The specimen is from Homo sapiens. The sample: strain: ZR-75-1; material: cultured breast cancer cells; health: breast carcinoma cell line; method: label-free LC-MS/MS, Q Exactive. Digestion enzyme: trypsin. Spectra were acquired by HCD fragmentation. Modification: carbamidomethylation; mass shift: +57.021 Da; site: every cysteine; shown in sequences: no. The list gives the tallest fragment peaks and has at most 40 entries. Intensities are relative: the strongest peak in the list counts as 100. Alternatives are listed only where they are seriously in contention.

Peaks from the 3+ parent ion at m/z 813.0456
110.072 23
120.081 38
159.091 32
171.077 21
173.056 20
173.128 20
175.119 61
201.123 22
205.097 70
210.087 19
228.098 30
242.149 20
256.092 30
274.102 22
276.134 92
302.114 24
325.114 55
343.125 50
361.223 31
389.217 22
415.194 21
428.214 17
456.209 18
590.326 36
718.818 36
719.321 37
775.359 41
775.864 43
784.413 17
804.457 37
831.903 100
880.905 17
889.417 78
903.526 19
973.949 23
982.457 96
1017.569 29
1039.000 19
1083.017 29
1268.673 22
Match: DGTSLWDLLSSCHFTEEQRR
Estimated confidence: high
Chemical formula: C103H157N31O36S; Calculated monoisotopic mass: 2436.1128 Da; Mass error: +0.9 ppm; Share of listed intensity explained: 61%; Cleavages seen: 9 of 19; Protein match: Epiplakin (EPPK1, P58107); Protein positions: 1140-1159
Peak assignments:
110.072 23 immonium H
120.081 38 immonium F
159.091 32 immonium W
171.077 21 ?
173.056 20 b2
173.128 20 internal-SL-CO
175.119 61 y1
201.123 22 internal-SL
205.097 70 ?
210.087 19 ?
228.098 30 ?
242.149 20 ?
256.092 30 b3-H2O
274.102 22 b3
276.134 92 ?
302.114 24 internal-WD
325.114 55 ?
343.125 50 b4-H2O
361.223 31 ?
389.217 22 ?
415.194 21 internal-LWD
428.214 17 ?
456.209 18 b5-H2O
590.326 36 ?
718.818 36 y11²⁺
719.321 37 y11²⁺ isotope
775.359 41 y12²⁺
775.864 43 y12²⁺ isotope
784.413 17 ?
804.457 37 ?
831.903 100 y13²⁺
880.905 17 y14-NH3²⁺
889.417 78 y14²⁺
903.526 19 ?
973.949 23 y15-NH3²⁺
982.457 96 y15²⁺
1017.569 29 ?
1039.000 19 y16²⁺
1083.017 29 ?
1268.673 22 ?